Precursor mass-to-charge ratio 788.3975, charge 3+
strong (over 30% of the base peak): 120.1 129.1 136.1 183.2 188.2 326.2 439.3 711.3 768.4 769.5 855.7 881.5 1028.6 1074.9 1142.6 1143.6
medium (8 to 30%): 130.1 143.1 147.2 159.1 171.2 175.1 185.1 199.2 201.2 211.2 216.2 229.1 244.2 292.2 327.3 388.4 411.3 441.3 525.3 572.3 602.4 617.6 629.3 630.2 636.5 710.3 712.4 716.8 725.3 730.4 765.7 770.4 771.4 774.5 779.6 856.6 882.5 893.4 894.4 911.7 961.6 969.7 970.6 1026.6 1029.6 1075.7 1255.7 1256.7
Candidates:
1. NTPLDIYQYLNFIGGEHGVGR (confidence 99%)
Chemical formula: C107H159N29O32; Share of listed intensity explained: 52%; Backbone bonds with an ion: 12 of 20; Residues the ladder does not order: N1-T2, P3-L4, D5-Q8, G15-E16, G18-G20
Ions assigned: 768.4 y(8), 881.5 y(9), 120.1 immonium F, 769.5 y(8) iso1, 1142.6 y(11), 136.1 immonium Y, 1143.6 y(11) iso1, 188.2 a(2), 855.7 y(15)++ or b(15)++, 1028.6 y(10), 1074.9 y(19)++, 711.3 y(7), 969.7 y(17)++, 882.5 y(9) iso1, 216.2 b(2), 525.3 y(5), 1255.7 y(12), 388.4 y(4), 1029.6 y(10) iso1, 712.4 y(7) iso1, 441.3 y(9)++, 710.3 y(13)++, 716.8 y(19)+++, 1256.7 y(12) iso1, 602.4 b(10)-H2O++ or y(16)-H2O+++, 175.1 y(1), 199.2 b(2)-NH3

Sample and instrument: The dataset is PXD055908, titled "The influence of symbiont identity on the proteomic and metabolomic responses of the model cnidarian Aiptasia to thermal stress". The sample was sourced from Exaiptasia diaphana. Recorded for this sample: material: host tissue fraction (symbionts removed). Cleaved with trypsin. Spectra were acquired by HCD fragmentation; the instrument was Orbitrap Fusion Lumos. Fragment m/z values are accurate only to about 0.5.